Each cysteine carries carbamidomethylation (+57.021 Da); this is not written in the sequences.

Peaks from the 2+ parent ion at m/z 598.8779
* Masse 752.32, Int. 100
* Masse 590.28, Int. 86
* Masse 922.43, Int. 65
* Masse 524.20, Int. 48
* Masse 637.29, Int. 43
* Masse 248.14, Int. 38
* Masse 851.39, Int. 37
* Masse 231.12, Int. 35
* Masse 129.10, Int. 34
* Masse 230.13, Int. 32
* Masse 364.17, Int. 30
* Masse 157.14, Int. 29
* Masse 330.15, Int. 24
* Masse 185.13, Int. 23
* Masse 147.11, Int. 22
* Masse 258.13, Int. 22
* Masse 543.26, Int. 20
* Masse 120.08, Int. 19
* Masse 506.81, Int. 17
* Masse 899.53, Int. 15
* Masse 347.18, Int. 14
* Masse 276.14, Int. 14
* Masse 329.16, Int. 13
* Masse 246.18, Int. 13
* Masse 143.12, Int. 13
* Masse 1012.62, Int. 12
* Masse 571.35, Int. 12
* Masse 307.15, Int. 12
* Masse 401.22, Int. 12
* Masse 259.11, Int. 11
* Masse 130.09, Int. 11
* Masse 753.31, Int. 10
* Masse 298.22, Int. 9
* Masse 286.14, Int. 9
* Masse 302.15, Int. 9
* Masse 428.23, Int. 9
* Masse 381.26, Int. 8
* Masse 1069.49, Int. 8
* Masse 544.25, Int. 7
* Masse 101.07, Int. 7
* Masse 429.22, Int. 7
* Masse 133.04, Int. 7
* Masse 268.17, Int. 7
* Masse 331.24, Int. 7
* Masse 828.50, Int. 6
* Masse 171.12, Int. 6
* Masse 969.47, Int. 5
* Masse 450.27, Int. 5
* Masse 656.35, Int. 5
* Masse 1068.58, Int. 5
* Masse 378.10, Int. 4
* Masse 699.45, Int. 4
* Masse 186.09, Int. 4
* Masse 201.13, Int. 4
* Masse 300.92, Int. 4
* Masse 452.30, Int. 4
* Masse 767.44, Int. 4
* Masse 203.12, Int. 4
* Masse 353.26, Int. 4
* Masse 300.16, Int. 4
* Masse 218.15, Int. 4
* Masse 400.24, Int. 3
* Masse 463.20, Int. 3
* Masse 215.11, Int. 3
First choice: AILAEKPVEVK
How sure: 0.99
Runners-up: none close
Chemical formula: C55H97N13O16 | Precursor error: +19.7 ppm | Explained intensity: 20% | Bonds covered: 7 of 10 | Protein match: UDP-N-acetylmuramoyl-L-alanyl-D-glutamate--2,6-diaminopimelate ligase (murE, A0A1D2LWG4) | Protein positions: 62-72 | Taxon: Brochothrix thermosphacta | Termini: one end was not made by the enzyme
Labelled peaks: 129.10 y1-H2O; 157.14 a2; 185.13 b2; 147.11 y1; 506.81 y9++; 899.53 y8; 246.18 y2; 1012.62 y9; 571.35 y5; 130.09 y1-NH3; 298.22 b3; 828.50 y7; 450.27 y8++; 699.45 y6

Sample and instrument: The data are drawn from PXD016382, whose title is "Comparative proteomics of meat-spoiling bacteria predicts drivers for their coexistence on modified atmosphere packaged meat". Experimental condition: material: bacterial cells; medium: meat simulation medium; time: exponential growth phase. Digest: trypsin. These are HCD spectra acquired on Q Exactive HF-X.